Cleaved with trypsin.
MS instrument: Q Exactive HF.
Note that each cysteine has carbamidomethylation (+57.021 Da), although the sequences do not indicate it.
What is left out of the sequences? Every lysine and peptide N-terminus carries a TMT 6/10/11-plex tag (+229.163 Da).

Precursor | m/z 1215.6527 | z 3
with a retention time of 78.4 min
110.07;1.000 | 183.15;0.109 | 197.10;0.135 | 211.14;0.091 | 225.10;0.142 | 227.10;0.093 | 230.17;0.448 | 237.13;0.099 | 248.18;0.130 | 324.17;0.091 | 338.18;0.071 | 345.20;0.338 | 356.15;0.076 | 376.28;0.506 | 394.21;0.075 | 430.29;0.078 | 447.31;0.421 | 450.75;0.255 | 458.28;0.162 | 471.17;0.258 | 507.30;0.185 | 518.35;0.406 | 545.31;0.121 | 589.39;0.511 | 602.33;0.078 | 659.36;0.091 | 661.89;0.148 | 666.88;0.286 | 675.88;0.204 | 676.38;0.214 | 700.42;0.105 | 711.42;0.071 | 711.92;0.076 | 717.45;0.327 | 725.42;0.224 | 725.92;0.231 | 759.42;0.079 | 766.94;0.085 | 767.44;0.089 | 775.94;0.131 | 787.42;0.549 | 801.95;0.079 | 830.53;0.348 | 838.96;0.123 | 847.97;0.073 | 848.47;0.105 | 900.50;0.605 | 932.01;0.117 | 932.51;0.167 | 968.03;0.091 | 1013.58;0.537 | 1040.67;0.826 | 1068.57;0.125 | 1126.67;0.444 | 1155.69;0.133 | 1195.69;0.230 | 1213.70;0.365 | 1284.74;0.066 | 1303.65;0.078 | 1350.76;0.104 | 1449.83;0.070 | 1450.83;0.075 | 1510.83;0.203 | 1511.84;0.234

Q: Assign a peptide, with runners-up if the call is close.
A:
1) DISGGQLLLSHVTSGPAASNPEEDPILQAAAK | 0.99

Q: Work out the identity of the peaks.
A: 376.28 is y1, 447.31 is y2, 518.35 is y3, 589.39 is y4, 717.45 is y5, 830.53 is y6, 1040.67 is y8, 1155.69 is y9, 1284.74 is y10, 1510.83 is y12, 345.20 is b1, 458.28 is b2, 545.31 is b3, 602.33 is b4, 659.36 is b5, 787.42 is b6, 900.50 is b7, 1013.58 is b8, 1126.67 is b9, 1213.70 is b10, 1350.76 is b11, 675.88 is b11++, 1449.83 is b12, 725.42 is b12++, 775.94 is b13++, 847.97 is b15++, 932.01 is b17++, 700.42 is y5-NH3, 1195.69 is b10-H2O, 666.88 is b11-H2O++, 766.94 is b13-H2O++, 838.96 is b15-H2O++, 430.29 is a2, 759.42 is a6, 183.15 is int(PI-CO), 197.10 is int(SH-CO), 211.14 is int(PI), 225.10 is int(SH), 227.10 is int(PE), 237.13 is int(HV), 324.17 is int(SHV), 338.18 is int(LSH), 356.15 is int(PEE), 471.17 is int(PEED), 110.07 is imm H, 230.17 is cleaved tag, 676.38 is b11++ isotope, 725.92 is b12++ isotope, 767.44 is b13-H2O++ isotope, 848.47 is b15++ isotope, 932.51 is b17++ isotope, 1450.83 is b12 isotope, 1511.84 is y12 isotope

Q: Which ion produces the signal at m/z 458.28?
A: The peak at m/z 458.28 belongs to b2, i.e. the first 2 residues (DI), charge 1+.

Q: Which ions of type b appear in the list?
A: b1, b2, b3, b4, b5, b6, b7, b8, b9, b10, b11, b12, b13, b15 and b17.

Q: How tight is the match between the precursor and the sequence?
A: Theoretical m/z 1215.6560; mass error -2.7 ppm.

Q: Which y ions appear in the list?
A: y1, y2, y3, y4, y5, y6, y8, y9, y10 and y12.